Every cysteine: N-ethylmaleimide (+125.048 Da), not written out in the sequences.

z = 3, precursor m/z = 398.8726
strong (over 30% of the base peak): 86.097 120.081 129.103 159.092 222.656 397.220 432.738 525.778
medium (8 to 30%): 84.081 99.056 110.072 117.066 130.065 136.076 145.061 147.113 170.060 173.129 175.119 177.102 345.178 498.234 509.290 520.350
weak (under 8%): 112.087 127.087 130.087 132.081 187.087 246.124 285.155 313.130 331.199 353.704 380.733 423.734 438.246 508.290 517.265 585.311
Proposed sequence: GSWASFDLRR 0.99
PTMs: none | Chemical formula: C53H79N17O15 | Calculated monoisotopic mass: 1193.5942 Da | Precursor error: +1.5 ppm | Bond coverage: 6 of 9 | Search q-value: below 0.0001 | Taxon: Drosophila melanogaster | Order taken from the database: G1-S2, F6-D7, L8-R9
Peak assignments: y1 (175.12); y3++ (222.66); y5++ (353.70); y6++ (397.22); y7++ (432.74); y8++ (525.78); b2 (145.06); y7-H2O++ (423.73); y8-NH3++ (517.27); b3-H2O (313.13); a2 (117.07); imm L/I (86.10); imm R-NH3 (112.09); imm F (120.08); imm W (159.09)

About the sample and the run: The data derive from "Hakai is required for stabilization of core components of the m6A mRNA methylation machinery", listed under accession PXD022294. The sample material stems from Drosophila melanogaster. Protein cleavage by trypsin. The instrument in this experiment was Q Exactive Plus; ions were fragmented by HCD.